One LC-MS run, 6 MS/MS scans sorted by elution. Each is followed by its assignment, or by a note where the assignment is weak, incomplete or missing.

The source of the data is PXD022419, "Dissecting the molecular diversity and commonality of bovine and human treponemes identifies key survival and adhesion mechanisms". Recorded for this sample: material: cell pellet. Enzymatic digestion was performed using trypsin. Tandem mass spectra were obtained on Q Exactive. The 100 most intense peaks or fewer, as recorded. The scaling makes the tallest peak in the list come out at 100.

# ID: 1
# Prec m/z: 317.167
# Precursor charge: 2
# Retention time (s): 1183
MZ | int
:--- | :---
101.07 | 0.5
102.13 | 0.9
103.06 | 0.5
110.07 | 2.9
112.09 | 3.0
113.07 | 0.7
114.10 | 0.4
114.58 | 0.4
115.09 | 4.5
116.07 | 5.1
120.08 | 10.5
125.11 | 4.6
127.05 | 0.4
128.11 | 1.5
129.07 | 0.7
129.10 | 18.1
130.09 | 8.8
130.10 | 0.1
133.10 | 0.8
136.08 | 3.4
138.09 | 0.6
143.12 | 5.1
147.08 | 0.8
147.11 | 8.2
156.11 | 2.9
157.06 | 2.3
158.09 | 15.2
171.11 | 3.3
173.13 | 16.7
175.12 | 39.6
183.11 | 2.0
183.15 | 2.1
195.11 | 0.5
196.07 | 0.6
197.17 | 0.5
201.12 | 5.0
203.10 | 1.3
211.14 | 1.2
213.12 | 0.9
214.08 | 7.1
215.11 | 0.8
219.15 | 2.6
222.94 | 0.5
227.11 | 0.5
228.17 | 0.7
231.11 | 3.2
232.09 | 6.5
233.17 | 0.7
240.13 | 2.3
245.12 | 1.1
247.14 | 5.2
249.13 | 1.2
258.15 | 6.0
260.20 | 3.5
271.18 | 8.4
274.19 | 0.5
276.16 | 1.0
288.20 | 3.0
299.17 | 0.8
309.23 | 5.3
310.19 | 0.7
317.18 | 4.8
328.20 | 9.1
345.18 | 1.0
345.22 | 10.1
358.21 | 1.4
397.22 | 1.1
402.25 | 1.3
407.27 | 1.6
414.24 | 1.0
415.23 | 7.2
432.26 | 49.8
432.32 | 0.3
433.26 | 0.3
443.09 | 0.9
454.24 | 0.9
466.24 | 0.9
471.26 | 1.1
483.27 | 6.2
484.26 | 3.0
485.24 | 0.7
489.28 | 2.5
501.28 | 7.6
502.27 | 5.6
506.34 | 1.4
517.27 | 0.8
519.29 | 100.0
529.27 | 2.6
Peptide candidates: unknown

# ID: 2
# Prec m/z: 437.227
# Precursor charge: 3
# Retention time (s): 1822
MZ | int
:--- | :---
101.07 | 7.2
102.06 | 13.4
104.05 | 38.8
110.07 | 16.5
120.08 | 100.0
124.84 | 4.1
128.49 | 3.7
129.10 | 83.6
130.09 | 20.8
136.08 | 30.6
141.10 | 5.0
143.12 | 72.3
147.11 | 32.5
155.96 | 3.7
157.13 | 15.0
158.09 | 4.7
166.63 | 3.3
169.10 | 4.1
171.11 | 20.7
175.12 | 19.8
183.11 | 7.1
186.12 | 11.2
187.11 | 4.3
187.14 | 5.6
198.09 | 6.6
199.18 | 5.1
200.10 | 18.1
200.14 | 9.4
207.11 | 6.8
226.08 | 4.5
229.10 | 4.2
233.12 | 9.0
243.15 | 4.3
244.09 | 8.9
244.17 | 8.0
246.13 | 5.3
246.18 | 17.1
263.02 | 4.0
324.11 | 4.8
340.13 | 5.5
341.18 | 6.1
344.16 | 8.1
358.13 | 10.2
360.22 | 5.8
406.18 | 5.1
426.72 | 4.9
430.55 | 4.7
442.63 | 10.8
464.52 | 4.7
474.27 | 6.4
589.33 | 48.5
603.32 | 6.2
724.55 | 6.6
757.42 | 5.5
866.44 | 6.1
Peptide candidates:
1. GKGVSFMENNVK | probable, 90%
Elemental formula: C56H92N16O18S
Peak labels: 102.06 [E immonium] | 104.05 [M immonium] | 120.08 [F immonium] | 129.10 [y1-H2O] | 130.09 [y1-NH3] | 147.11 [y1] | 169.10 [b2-NH3] | 186.12 [b2] | 243.15 [b3] | 246.18 [y2] | 340.13 [internal ENN-H2O] | 358.13 [internal ENN] | 360.22 [y3] | 474.27 [y4] | 603.32 [y5]

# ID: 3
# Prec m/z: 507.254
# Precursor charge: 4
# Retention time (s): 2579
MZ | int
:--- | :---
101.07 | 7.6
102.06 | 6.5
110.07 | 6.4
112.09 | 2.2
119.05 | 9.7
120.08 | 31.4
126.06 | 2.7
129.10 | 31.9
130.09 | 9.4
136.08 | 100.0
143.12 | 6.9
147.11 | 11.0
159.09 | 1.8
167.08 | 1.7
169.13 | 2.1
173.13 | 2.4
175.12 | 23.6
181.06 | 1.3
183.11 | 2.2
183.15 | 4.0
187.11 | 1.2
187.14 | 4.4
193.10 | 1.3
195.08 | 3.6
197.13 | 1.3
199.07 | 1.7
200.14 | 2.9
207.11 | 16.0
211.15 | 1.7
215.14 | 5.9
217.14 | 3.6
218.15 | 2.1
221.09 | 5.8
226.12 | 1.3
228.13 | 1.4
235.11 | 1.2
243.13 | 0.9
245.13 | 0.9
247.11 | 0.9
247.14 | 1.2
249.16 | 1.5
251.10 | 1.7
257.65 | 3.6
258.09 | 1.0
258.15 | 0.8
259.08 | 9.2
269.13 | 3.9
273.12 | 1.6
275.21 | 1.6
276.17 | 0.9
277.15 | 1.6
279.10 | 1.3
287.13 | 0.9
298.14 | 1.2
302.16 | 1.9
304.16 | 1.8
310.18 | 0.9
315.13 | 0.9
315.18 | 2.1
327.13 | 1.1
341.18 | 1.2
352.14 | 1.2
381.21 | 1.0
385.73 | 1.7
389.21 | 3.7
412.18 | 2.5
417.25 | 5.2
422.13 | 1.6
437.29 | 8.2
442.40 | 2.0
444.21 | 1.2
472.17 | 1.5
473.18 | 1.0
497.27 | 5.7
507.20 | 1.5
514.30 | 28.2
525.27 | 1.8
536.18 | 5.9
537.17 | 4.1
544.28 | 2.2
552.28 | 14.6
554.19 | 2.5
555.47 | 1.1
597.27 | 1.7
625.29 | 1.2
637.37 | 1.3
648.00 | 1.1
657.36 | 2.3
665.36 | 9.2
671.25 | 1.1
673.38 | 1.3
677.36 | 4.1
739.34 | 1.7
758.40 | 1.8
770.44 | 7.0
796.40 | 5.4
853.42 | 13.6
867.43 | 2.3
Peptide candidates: no reliable match

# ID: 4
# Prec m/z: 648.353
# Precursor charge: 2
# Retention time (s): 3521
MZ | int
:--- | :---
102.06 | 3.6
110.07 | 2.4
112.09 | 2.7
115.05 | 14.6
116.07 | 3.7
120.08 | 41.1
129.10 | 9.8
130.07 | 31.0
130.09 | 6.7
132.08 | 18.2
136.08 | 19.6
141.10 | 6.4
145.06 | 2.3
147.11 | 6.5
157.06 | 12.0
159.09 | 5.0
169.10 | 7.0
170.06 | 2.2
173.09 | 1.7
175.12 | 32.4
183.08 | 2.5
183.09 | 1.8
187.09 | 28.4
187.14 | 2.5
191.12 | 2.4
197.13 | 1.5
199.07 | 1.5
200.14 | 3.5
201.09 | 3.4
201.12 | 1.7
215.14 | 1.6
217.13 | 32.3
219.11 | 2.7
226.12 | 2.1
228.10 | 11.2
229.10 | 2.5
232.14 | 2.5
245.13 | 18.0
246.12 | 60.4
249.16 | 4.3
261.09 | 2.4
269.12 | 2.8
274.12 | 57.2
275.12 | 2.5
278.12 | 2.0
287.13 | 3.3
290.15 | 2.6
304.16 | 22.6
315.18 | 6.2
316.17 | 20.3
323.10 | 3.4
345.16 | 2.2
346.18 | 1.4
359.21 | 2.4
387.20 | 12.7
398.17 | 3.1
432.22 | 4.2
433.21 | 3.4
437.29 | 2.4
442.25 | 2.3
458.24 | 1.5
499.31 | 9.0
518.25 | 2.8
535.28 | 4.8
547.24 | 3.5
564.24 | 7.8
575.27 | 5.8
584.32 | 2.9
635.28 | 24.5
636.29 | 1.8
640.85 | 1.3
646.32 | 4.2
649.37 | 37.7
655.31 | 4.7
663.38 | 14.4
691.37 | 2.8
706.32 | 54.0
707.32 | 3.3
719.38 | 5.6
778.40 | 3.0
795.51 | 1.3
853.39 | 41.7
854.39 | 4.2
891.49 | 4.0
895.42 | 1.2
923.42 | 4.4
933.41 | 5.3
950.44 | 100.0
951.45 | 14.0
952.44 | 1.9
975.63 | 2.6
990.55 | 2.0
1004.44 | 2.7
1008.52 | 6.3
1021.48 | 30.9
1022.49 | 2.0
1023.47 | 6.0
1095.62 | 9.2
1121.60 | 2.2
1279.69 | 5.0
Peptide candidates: no reliable match
Some peaks fit a peptide that may have been co-isolated: SWAPFAAMEER, 2+, precursor 647.80. Ions: 175.12 [y1] | 274.12 [b2] | 304.16 [y2] | 345.16 [b3] | 433.21 [y3] | 564.24 [y4] | 635.28 [y5] | 706.32 [y6] | 853.39 [y7] | 950.44 [y8] | 1021.48 [y9]

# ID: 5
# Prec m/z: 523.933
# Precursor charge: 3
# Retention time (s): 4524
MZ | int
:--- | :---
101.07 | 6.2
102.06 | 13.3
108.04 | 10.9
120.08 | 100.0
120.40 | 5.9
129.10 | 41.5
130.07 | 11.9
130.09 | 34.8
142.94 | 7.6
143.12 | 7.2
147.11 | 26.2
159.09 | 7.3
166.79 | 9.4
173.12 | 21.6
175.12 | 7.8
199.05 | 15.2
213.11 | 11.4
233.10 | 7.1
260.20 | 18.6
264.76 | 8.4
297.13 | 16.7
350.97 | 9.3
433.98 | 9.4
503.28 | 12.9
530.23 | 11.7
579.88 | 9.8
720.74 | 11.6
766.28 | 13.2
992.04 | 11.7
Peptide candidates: no reliable match

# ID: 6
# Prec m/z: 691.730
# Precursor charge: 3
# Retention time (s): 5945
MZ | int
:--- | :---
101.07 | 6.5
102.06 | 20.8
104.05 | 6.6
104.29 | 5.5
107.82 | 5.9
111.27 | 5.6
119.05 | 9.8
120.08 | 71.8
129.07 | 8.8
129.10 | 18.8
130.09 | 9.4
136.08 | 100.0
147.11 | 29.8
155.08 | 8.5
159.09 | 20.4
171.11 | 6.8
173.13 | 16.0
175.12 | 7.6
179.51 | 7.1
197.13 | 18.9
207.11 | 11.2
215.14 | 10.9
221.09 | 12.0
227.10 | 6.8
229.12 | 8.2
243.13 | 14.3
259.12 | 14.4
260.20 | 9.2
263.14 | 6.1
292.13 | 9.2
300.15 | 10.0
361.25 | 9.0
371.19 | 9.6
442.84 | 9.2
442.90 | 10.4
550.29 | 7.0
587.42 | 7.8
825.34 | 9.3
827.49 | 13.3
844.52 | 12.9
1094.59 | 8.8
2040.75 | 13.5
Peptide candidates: unknown